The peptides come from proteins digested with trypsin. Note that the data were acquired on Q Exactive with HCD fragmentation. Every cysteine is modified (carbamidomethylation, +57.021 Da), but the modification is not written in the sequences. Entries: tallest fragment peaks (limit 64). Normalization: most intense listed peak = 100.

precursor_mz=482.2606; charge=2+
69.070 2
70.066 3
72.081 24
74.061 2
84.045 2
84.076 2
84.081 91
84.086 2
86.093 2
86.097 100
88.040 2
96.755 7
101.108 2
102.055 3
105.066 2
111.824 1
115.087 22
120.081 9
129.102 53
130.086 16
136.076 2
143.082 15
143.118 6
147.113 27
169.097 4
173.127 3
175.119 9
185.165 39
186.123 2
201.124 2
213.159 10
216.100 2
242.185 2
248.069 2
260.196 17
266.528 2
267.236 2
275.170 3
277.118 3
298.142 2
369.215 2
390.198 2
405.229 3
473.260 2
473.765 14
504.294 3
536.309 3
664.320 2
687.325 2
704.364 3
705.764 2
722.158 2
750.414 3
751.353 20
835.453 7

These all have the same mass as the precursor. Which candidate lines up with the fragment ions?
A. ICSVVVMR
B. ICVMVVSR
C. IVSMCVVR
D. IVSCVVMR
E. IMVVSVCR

D, peptide IVSCVVMR. Matches (b and y ions) = 3 for A, 1 for B, 4 for C, 6 for D and 1 for E.

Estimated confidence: 0.95
Fragment annotation:
  72.081 imm V
  86.097 imm L/I
  175.119 y_1
  185.165 a_2
  213.159 b_2
  405.229 y_3
  473.260 p-18^2
  504.294 y_4
  664.320 y_5
  751.353 y_6